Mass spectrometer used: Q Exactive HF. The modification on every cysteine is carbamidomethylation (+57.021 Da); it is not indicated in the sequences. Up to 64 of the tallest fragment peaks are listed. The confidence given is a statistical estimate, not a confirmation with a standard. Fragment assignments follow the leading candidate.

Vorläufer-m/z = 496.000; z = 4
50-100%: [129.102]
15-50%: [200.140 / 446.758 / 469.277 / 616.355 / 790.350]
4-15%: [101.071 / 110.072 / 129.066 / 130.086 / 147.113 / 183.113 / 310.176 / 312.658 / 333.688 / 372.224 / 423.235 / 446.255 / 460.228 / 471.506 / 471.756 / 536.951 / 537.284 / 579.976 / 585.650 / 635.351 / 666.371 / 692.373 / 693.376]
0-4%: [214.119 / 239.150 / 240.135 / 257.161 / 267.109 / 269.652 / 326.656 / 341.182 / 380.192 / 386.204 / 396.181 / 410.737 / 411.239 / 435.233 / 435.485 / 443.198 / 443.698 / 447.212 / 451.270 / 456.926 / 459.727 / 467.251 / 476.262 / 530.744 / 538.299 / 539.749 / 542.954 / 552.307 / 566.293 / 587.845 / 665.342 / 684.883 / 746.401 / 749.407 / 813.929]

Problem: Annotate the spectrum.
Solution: 129.102: y1-H2O+ | 616.355: y11-H3PO4++ | 110.072: immonium H | 471.756: p-H3PO4++++ M+1 | 471.506: p-H3PO4++++ | 101.071: a2+ | 147.113: y1+ | 130.086: y1-NH3+ | 666.371: y5+ | 333.688: y5++ | 129.066: b2+ | 684.883: y12-H3PO4++ | 749.407: y13-H3PO4++ | 240.135: b3-NH3+ | 587.845: y10-H3PO4++ | 813.929: y14-H3PO4++ | 326.656: b6++ | 257.161: b3+ | 665.342: y11++ | 239.150: b3-H2O+ | 386.204: b4+

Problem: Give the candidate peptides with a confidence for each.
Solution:
#1 GAKEEHGGLIRS[+79.9663]PRHEK | 99%

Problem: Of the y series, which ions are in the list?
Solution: y1, y5 and y11.